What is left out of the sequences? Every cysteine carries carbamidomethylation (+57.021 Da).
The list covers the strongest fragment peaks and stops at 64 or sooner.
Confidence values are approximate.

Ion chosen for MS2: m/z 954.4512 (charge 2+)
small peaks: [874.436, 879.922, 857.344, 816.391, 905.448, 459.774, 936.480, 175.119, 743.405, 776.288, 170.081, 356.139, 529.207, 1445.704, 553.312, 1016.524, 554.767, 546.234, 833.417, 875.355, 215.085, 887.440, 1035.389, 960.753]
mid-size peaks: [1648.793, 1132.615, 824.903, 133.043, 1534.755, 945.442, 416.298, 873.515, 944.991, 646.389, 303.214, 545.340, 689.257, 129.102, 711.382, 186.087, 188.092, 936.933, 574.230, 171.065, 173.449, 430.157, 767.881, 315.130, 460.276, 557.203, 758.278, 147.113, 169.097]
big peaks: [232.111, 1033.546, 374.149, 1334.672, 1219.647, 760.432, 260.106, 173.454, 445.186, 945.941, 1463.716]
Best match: CVNAEDSVCINTEIRK
Chance of being right: 99%
Modified residues: only the fixed ones
Theoretical neutral mass: 1906.8877 Da
Precursor mass error: +0.1 ppm
Matched intensity: 82%
Cleavages seen: 15 of 15
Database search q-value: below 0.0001
Stretches of unproven order: none
Annotation: 129.10 is y1-H2O, 133.04 is a1, 147.11 is y1, 186.09 is internal NA, 232.11 is a2, 260.11 is b2, 303.21 is y2, 315.13 is internal NAE, 356.14 is b3-H2O, 374.15 is b3, 416.30 is y3, 430.16 is internal NAED, 445.19 is b4, 545.34 is y4, 546.23 is a5, 557.20 is b5-NH3, 574.23 is b5, 646.39 is y5, 689.26 is b6, 743.41 is y6-NH3, 758.28 is b7-H2O, 760.43 is y6, 767.88 is y13(2+), 776.29 is b7, 816.39 is y14-NH3(2+), 824.90 is y14(2+), 857.34 is b8-H2O, 873.52 is y7, 874.44 is y15(2+), 875.36 is b8, 945.44 is precursor-H2O(2+), 945.94 is precursor-NH3(2+), 1016.52 is y8-NH3, 1033.55 is y8, 1035.39 is b9, 1132.62 is y9, 1219.65 is y10, 1334.67 is y11, 1445.70 is y12-H2O, 1463.72 is y12, 1534.76 is y13, 1648.79 is y14

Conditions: The study covers Sulfurospirillum multivorans and Sulfurospirillum cavolei NBRC 109482. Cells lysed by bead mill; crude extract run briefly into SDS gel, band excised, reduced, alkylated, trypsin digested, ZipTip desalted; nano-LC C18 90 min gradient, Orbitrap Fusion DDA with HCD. The digest was prepared with trypsin. Mass spectrometer Orbitrap Fusion, fragmentation HCD.